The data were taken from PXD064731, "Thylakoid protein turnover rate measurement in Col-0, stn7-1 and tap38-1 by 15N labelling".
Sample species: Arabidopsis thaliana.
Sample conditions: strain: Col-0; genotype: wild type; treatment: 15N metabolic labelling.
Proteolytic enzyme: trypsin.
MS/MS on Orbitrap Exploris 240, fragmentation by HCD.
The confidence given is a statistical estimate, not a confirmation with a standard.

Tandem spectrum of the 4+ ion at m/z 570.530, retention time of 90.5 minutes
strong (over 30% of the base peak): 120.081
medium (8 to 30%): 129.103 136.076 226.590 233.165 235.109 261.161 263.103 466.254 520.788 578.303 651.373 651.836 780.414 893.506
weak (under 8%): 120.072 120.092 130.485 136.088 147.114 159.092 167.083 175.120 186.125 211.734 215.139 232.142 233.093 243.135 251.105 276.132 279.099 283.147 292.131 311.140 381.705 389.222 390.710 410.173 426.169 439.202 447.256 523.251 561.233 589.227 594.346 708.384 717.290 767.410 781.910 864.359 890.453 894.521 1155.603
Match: YDFYQFIFDFLEGKPHGR
Match probability: 0.99
Share of listed intensity explained: 85%
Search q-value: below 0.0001
Protein: Protein STRICTOSIDINE SYNTHASE-LIKE 4 (SSL4, Q9SD07)
Location: 180-197
Organism: Arabidopsis thaliana
Neutral mass: 2278.091 Da
Residues whose order the peaks leave open: Y1-D2, P15-H16
Peak identities:
* 120.081 = Imm-F
* 136.076 = Imm-Y
* 466.254 = y4
* 651.836 = y11^2
* 233.165 = int FI-CO
* 780.414 = y7
* 651.373 = y6
* 263.103 = int DF
* 520.788 = y9^2
* 261.161 = int FI
* 235.109 = int DF-CO
* 578.303 = y10^2
* 893.506 = y8
* 447.256 = y8^2
* 410.173 = int FDF
* 426.169 = b3
* 279.099 = b2
* 283.147 = int FY-CO
* 717.290 = b5
* 292.131 = int YQ
* 232.142 = y2
* 864.359 = b6
* 186.125 = int GK
* 251.105 = a2
* 390.710 = y7^2
* 708.384 = y12^2
* 781.910 = y13^2
* 175.120 = y1
* 381.705 = y7-H2O^2
* 439.202 = int FYQ
* 311.140 = int FY
* 243.135 = int LE
* 1155.603 = y10
* 594.346 = y5
* 389.222 = int QFI
* 589.227 = b4
* 215.139 = int LE-CO